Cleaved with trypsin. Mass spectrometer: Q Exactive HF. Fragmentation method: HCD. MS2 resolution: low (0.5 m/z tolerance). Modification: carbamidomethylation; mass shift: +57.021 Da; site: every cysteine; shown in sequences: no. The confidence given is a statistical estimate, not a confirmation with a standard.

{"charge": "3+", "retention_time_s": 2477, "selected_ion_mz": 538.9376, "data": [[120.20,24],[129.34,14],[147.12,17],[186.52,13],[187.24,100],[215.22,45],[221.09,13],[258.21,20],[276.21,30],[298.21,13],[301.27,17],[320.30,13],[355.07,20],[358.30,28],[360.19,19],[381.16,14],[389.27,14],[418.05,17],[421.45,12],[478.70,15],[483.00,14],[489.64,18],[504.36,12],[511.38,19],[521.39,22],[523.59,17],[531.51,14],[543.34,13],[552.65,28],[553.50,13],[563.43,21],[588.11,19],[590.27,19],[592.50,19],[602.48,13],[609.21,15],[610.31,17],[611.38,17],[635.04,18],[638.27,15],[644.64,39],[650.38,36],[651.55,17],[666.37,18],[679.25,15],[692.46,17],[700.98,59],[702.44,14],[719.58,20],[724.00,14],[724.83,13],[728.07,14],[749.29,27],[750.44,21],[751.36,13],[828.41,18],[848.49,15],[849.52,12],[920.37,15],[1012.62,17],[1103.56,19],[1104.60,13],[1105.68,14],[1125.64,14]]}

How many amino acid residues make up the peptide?
Peptide length = 15 residues.

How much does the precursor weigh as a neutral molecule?
From (m/z − 1.00728) × 3 we get 1613.791 Da.

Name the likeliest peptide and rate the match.
TLLALGCHVGMADEK, probability 99%

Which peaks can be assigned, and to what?
y1+: 147.12
a2+: 187.24
b2+: 215.22
y2-H2O+: 258.21
y2+: 276.21
y10++: 552.65
y12++: 644.64
y6+: 650.38
y6+ isotope: 651.55
y13++: 700.98
b8-H2O+: 848.49
y10+: 1103.56
y10+ isotope: 1104.60